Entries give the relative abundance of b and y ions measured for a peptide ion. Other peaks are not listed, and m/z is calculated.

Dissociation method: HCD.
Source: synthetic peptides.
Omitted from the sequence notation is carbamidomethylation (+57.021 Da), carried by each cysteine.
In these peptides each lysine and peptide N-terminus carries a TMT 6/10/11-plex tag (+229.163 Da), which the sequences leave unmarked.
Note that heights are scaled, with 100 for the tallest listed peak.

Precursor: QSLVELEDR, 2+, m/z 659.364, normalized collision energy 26
175.119	100 y1
290.146	84 y2
358.229	33 b1
419.188	2 y3
445.261	10 b2
532.273	41 y4
558.345	19 b3
657.413	27 b4
661.315	6 y5
760.384	11 y6
786.456	63 b5
873.468	11 y7
899.540	21 b6
960.500	38 y8
1028.583	74 b7
1143.609	86 b8

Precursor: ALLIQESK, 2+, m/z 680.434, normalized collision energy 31
301.207	62 b1
376.276	20 y1
414.291	77 b2
417.250	1 y5 2+
463.308	55 y2
527.375	100 b3
592.350	41 y3
640.460	68 b4
720.409	87 y4
768.518	31 b5
833.493	80 y5
897.561	35 b6
946.577	57 y6
984.593	10 b7
1059.661	45 y7

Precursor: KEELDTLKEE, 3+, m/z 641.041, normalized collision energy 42
148.060	2 y1
294.218	11 b1 2+
358.739	26 b2 2+
423.260	50 b3 2+
479.802	10 b4 2+
537.316	100 b5 2+
587.428	8 b1
587.840	25 b6 2+
634.361	26 y3
644.382	9 b7 2+
716.471	7 b2
747.445	11 y4
845.513	11 b3
848.493	22 y5
958.597	2 b4
963.520	9 y6
1073.624	24 b5
1076.604	6 y7
1174.672	7 b6
1205.646	3 y8
1287.756	3 b7
1334.689	3 y9